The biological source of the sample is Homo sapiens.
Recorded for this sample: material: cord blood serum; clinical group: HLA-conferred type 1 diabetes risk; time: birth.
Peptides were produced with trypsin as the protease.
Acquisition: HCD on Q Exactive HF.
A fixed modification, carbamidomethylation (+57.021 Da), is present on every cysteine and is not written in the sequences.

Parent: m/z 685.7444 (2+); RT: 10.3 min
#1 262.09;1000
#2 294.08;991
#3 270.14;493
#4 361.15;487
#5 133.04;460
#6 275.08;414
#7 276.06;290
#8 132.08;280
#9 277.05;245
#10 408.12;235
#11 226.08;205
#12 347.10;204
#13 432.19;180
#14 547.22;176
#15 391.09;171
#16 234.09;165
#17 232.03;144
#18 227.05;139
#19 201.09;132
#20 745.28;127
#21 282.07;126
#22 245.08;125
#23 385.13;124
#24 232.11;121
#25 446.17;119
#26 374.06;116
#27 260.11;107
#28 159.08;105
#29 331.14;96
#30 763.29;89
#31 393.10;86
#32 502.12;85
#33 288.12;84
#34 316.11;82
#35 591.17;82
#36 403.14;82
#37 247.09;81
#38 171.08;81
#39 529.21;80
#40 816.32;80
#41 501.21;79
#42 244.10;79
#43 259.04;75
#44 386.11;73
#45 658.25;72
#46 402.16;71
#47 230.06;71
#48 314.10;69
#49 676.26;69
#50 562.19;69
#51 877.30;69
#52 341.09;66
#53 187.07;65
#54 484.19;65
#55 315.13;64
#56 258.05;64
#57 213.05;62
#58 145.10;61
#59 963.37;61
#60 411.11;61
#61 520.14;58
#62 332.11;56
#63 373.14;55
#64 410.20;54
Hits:
- TCVADESAENCD	confident
Modified residues: only the fixed ones
Chemical formula: C50H79N15O26S2
Monoisotopic mass: 1369.4762 Da
Precursor mass error: -1.4 ppm
Backbone bonds with an ion: 8 of 11
From protein: Albumin (ALB, P02768)
Neutral mass: 1369.474 Da
Specificity: one end was not made by the enzyme
Peak identities: 133.04 = C(cam) immonium; 159.08 = internal SA; 187.07 = internal AD; 201.09 = internal AE; 232.11 = internal CV-CO; 234.09 = a2; 245.08 = internal DE; 247.09 = internal NC-CO; 260.11 = internal CV; 262.09 = b2; 275.08 = internal NC; 276.06 = y2-H2O; 288.12 = internal ESA; 294.08 = y2; 314.10 = internal DES-H2O; 315.13 = internal AEN; 316.11 = internal ADE; 331.14 = internal CVA; 332.11 = internal DES; 361.15 = b3; 391.09 = y3-NH3; 402.16 = internal SAEN; 403.14 = internal ADES; 408.12 = y3; 432.19 = b4; 446.17 = internal CVAD; 520.14 = y4-NH3; 529.21 = b5-H2O; 547.22 = b5; 591.17 = y5-NH3; 658.25 = b6-H2O; 676.26 = b6; 745.28 = b7-H2O; 763.29 = b7; 816.32 = b8-H2O; 963.37 = b9